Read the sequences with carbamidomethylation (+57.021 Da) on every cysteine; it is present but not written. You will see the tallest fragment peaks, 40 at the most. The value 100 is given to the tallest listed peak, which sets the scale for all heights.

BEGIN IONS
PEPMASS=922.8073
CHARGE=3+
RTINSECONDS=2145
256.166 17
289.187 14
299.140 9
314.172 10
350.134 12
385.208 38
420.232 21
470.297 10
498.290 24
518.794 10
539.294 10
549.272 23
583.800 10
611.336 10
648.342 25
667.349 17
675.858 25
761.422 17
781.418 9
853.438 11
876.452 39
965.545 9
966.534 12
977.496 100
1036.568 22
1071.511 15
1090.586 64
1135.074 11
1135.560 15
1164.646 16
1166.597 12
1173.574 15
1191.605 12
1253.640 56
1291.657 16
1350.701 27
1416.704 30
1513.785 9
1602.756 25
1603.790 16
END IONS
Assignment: ALAEIKPQNAQGEYYLTDLVEMAAK
Chance of being right: 99%
Formula: C123H196N30O40S
Theoretical neutral mass: 2765.3946 Da
Explained intensity: 84%
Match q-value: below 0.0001
Protein match: Bifunctional protein GlmU (glmU, Q1DCI1)
Residues: 188-212
Taxon: Myxococcus xanthus
Observed mass: 2765.400 Da
Interpreted peaks: 256.17 [b3] | 289.19 [y3] | 314.17 [internal LAE] | 350.13 [internal GEY] | 385.21 [b4] | 420.23 [y4] | 470.30 [a5] | 498.29 [b5] | 518.79 [b10^2+] | 549.27 [y5] | 611.34 [b12^2+] | 648.34 [y6] | 667.35 [b13-NH3^2+] | 675.86 [b13^2+] | 761.42 [y7] | 876.45 [y8] | 965.55 [b9] | 977.50 [y9] | 1036.57 [b10] | 1090.59 [y10] | 1135.07 [y20^2+] | 1164.65 [b11] | 1191.61 [y21^2+] | 1253.64 [y11] | 1291.66 [y23^2+] | 1350.70 [b13] | 1416.70 [y12] | 1513.79 [b14] | 1602.76 [y14]

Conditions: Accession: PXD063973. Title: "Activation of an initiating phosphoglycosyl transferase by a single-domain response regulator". The sample comes from Myxococcus xanthus DK 1622. Sample details: strain: DK1622 background; material: cells. Cleavage enzyme: trypsin. Acquired on Orbitrap Exploris 480 with HCD.